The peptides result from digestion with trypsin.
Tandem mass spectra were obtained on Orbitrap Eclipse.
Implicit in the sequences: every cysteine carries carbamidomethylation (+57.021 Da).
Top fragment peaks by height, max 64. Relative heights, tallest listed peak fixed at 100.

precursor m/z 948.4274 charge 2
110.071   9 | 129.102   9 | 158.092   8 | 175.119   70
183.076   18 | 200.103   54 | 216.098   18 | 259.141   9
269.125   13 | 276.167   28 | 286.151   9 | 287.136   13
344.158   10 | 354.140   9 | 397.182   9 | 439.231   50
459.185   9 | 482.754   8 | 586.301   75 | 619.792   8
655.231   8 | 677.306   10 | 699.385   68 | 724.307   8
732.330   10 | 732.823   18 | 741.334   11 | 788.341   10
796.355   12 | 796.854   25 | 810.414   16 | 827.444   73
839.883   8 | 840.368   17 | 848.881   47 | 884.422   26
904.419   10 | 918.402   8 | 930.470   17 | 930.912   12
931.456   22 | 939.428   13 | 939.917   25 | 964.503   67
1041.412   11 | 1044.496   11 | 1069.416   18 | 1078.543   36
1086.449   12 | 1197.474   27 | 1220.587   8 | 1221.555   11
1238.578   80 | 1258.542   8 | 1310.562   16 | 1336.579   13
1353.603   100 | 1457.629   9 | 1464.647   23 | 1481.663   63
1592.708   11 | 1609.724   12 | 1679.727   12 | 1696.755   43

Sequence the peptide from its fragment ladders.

The precursor ion (m/z 948.4274, charge 2+) has a neutral mass of 1894.840 Da.

y ions: C-terminus first, starting mass water plus a proton (19.018):
y1 175.119: +156.101 = R
y2 276.167: +101.048 = T
y3 439.231: +163.064 = Y
y4 586.301: +147.070 = F
y5 699.385: +113.084 = L/I
y6 827.444: +128.059 = Q
y7 964.503: +137.059 = H
y8 1078.543: +114.040 = N
y9 1238.578: +160.035 = C(+57.02)
y10 1353.603: +115.025 = D
y11 1481.663: +128.060 = Q
y12 1609.724: +128.061 = Q
y13 1696.755: +87.031 = S
What remains between the final y ion and the whole peptide (MH+)? 199.09 = a mass that would fit A + Q

Stepping through the b ions from the N-terminus, beginning from a proton (1.007):
b2 200.103: +199.096 = a mass that would fit A + Q
b3 287.136: +87.033 = S
b ion 1069.416: +782.280 = a gap, left open
b ion 1197.474: +128.058 = Q
b ion 1310.562: +113.088 = L/I
b ion 1457.629: +147.067 = F
How far from the last b ion to MH+ minus water? 420.21 = a gap, left open

Together the steps give [199.096 Da]SQQDCNHQLFYTR, with each open stretch written as its mass. L stands for leucine or isoleucine, which have the same mass.

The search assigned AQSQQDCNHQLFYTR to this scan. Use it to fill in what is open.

199.096 Da is AQ, whose residues add up to 199.096.
The whole peptide comes to 1894.838 Da, against 1894.840 measured.

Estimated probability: 99%
Interpreted peaks: H immonium = 110.071; y1-17 = 158.092; y1 = 175.119; b2-17 = 183.076; b2 = 200.103; int(QS) = 216.098; a3 = 259.141; b3-18 = 269.125; y2 = 276.167; b3 = 287.136; int(QSQ) = 344.158; b4-18 = 397.182; y3 = 439.231; int(SQQD) = 459.185; y7^2 = 482.754; y4 = 586.301; y9^2 = 619.792; y10^2 = 677.306; y5 = 699.385; y11-18^2 = 732.330; y11-17^2 = 732.823; y11^2 = 741.334; y12-18^2 = 796.355; y12-17^2 = 796.854; y6-17 = 810.414; y6 = 827.444; y13-18^2 = 839.883; y13-17^2 = 840.368; y13^2 = 848.881; parent-18^2 = 939.428; parent-17^2 = 939.917; y7 = 964.503; b9 = 1069.416; y8 = 1078.543; b10 = 1197.474; y9-17 = 1221.555; y9 = 1238.578; b11 = 1310.562; y10-17 = 1336.579; y10 = 1353.603; b12 = 1457.629; y11-17 = 1464.647; y11 = 1481.663; y12-17 = 1592.708; y12 = 1609.724; y13-17 = 1679.727; y13 = 1696.755